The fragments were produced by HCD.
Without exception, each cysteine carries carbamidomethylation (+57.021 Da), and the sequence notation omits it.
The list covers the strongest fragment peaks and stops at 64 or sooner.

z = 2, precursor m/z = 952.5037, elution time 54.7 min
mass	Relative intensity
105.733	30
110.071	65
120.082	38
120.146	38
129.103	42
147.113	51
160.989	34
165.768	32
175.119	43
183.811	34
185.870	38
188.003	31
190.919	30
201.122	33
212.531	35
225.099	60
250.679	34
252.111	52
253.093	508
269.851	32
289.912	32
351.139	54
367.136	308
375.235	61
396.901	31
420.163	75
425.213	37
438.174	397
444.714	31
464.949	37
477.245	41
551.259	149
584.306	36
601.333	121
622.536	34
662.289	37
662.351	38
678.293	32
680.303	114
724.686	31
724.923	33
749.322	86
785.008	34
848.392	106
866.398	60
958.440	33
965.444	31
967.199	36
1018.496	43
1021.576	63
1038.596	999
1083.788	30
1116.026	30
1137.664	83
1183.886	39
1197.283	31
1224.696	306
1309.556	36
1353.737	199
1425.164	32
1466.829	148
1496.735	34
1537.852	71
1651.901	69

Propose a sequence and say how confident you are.
DHNALESVPLNLPESLR
Confidence in the match: 99%

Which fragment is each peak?
- 110.071: imm H
- 175.119: y1
- 201.122: internal SL
- 225.099: a2
- 252.111: internal HN
- 253.093: b2
- 367.136: b3
- 375.235: y3
- 420.163: b4-18
- 438.174: b4
- 551.259: b5
- 584.306: y5-17
- 601.333: y5
- 662.289: b6-18
- 680.303: b6
- 749.322: b7-18
- 848.392: b8-18
- 866.398: b8
- 1021.576: y9-17
- 1038.596: y9
- 1137.664: y10
- 1224.696: y11
- 1353.737: y12
- 1466.829: y13
- 1537.852: y14
- 1651.901: y15